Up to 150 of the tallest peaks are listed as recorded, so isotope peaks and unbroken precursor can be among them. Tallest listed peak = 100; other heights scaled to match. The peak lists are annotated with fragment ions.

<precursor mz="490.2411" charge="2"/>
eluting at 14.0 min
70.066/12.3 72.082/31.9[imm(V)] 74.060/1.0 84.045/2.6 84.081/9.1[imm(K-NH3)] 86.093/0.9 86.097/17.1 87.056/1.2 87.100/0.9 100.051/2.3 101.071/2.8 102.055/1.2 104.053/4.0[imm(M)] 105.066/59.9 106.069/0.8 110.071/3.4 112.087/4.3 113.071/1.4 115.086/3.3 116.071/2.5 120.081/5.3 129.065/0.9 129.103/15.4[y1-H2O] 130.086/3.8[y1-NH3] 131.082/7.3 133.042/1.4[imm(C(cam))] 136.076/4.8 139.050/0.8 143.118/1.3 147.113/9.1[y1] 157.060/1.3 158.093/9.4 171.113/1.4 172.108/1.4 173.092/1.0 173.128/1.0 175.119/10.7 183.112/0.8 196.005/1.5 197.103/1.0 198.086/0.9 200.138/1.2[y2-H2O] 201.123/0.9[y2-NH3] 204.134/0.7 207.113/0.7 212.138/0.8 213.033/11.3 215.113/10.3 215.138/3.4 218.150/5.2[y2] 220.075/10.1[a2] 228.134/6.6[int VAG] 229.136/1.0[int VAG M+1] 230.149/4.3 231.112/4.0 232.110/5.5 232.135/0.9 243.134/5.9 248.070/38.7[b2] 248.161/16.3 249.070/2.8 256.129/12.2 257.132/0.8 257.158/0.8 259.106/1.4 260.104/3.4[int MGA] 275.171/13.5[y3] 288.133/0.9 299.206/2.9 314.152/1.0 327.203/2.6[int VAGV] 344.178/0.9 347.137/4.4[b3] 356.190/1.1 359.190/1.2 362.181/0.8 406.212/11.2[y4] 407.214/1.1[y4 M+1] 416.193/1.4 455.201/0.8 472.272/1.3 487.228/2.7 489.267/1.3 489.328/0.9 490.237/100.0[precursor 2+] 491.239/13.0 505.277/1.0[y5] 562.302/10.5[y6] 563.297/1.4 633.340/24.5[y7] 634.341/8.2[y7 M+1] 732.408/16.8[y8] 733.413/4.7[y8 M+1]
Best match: SC[+57.0215]VAGVMGAK
Probability: 99%
Formula: C39H70N12O13S2
Theoretical neutral mass: 978.4627 Da
Explained intensity: 55%
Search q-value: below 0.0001
Source protein: Fibulin-2 (Fbln2, P37889)
Precursor neutral mass: 978.468 Da
Residues the ladder does not order: S1-C2

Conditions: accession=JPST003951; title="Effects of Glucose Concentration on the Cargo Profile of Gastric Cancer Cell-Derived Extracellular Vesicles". The sample under study is from Mus musculus. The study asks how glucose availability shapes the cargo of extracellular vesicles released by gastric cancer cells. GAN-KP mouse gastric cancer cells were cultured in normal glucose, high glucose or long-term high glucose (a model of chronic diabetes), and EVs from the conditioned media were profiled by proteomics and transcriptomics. EVs isolated from conditioned media of GAN-KP cells; proteins analysed by LC-MS/MS on a Q Exactive and searched against SwissProt Mus musculus. Sample details: strain: GAN-KP gastric cancer cells; material: extracellular vesicles from conditioned medium. The protein sample was treated with trypsin for digestion. Data acquired on Q Exactive.